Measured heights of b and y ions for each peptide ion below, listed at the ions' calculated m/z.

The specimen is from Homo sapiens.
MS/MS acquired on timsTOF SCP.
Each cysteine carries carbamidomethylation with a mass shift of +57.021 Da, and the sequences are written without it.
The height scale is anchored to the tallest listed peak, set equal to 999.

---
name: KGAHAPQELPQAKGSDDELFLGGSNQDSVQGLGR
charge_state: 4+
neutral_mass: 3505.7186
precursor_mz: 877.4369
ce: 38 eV
mz: [232.140, 394.220, 402.246, 465.257, 515.277, 530.305, 562.310, 609.297, 614.825, 629.373, 637.808, 694.350, 716.405, 767.884, 808.413, 819.411, 831.432, 930.448, 932.495, 959.490, 986.990, 1060.524, 1073.533, 1117.066, 1174.088]
intensity: [396, 379, 999, 155, 336, 870, 276, 853, 439, 525, 224, 689, 568, 508, 491, 224, 732, 370, 491, 491, 439, 362, 164, 413, 448]
ion: ["y2", "b4", "y4", "b5", "b10^2", "y5", "b6", "y12^2", "b12^2", "y6", "y13^2", "y14^2", "y7", "y15^2", "b16^2", "b8", "y8", "b18^2", "b9", "y9", "b19^2", "b20^2", "y10", "b21^2", "b23^2"]

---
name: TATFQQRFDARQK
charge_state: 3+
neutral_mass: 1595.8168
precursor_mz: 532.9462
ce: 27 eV
mz: [274.140, 460.757, 502.310, 524.786, 588.815, 662.349, 712.873, 748.392]
intensity: [393, 528, 264, 388, 414, 461, 999, 342]
ion: ["b3", "y7^2", "y4", "y8^2", "y9^2", "y10^2", "y11^2", "y12^2"]

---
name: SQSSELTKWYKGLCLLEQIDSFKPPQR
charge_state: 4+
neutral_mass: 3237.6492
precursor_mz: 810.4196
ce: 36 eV
mz: [303.130, 390.162, 400.230, 430.243, 431.219, 497.283, 519.205, 608.328, 625.378, 632.289, 669.838, 672.849, 698.349, 729.391, 772.446, 834.906, 859.478, 922.490, 951.001, 974.505, 1047.510, 1076.541, 1087.589, 1344.691]
intensity: [149, 90, 193, 262, 131, 999, 128, 46, 193, 175, 113, 116, 128, 190, 98, 157, 85, 113, 28, 105, 67, 110, 110, 175]
ion: ["b3", "b4", "y3", "y7^2", "b8^2", "y4", "b5", "y10^2", "y5", "b6", "b11^2", "y11^2", "b12^2", "y12^2", "y6", "b14^2", "y7", "y15^2", "y16^2", "y8", "b9", "b18^2", "y9", "y11"]

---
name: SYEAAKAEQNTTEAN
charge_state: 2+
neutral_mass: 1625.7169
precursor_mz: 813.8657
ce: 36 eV
mz: [251.103, 333.140, 380.145, 434.188, 451.182, 522.219, 535.236, 649.279, 721.352, 777.337, 850.394, 906.380, 977.417, 978.453, 1092.496, 1193.543]
intensity: [723, 913, 792, 964, 930, 999, 344, 413, 930, 758, 500, 568, 810, 258, 155, 155]
ion: ["b2", "y3", "b3", "y4", "b4", "b5", "y5", "y6", "b7", "y7", "b8", "y8", "y9", "b9", "b10", "b11"]

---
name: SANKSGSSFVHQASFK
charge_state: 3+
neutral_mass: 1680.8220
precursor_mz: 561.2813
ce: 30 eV
mz: [294.181, 359.188, 401.214, 408.722, 433.704, 452.250, 482.256, 488.246, 525.772, 545.268, 551.767, 569.288, 580.309, 597.799, 615.797, 632.300, 641.315, 694.831, 705.362, 717.368, 719.332, 762.384, 816.436, 866.400, 963.505, 965.469, 1194.590]
intensity: [747, 730, 443, 999, 964, 339, 469, 209, 434, 321, 495, 808, 408, 860, 799, 478, 573, 730, 704, 295, 530, 721, 547, 460, 330, 530, 339]
ion: ["y2", "y6^2", "b4", "y7^2", "b9^2", "y4", "y8^2", "b5", "y9^2", "b6", "b11^2", "y10^2", "y5", "y11^2", "b12^2", "b7", "y12^2", "b14^2", "y13^2", "y6", "b8", "y14^2", "y7", "b9", "y8", "b10", "y11"]

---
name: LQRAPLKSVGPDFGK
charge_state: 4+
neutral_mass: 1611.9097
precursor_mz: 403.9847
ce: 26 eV
mz: [283.674, 351.203, 447.780, 466.230, 469.288, 563.282, 566.341, 620.304, 679.425, 806.404, 807.520]
intensity: [819, 898, 775, 213, 494, 999, 247, 157, 808, 270, 202]
ion: ["b5^2", "y3", "b8^2", "y4", "b4", "y5", "b5", "y6", "b6", "y8", "b7"]